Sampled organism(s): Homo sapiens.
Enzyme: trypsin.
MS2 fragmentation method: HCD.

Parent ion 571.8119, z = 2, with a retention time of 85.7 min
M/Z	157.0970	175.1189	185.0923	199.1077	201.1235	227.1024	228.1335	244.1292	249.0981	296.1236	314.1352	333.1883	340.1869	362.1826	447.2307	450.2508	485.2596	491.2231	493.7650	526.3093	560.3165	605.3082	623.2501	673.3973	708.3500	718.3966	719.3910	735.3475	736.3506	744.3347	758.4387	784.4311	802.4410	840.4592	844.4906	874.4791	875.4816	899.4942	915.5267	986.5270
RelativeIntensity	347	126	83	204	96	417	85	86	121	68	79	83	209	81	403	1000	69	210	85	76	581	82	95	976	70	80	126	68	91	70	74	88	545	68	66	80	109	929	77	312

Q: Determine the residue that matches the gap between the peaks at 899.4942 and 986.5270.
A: gap=87.0328; residue=serine (S); residue mass=87.0320

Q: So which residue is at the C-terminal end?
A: Arginine, symbol R.

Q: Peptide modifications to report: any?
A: Reportable modification: yes; carbamylation on the N-terminus.

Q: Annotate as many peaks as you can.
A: y1 +R 175.1189 | y3 +TG 333.1883 | y4 +N 447.2307 | y5 +L 560.3165 | y6 +L 673.3973 | y7 +E 802.4410 | y8 +P 899.4942 | y8++ 450.2508 | y9 +S 986.5270 | y9++ 493.7650 | b1 +[+43.0058]-L 157.0970 | b2 +S 244.1292 | y7-H2O 784.4311 | int SP 185.0923 | int PE-CO 199.1077 | int PE 227.1024 | int LN 228.1335 | int SPE-H2O 296.1236 | int SPE 314.1352 | int PEL 340.1869

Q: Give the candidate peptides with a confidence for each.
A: [+43.0058]-LSPELLNTGR
Probability: 99%

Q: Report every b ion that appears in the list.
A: b1 and b2.

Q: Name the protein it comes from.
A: Hexokinase-2 (HK2, P52789), residues 324 to 333.

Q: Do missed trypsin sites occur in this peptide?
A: There are none.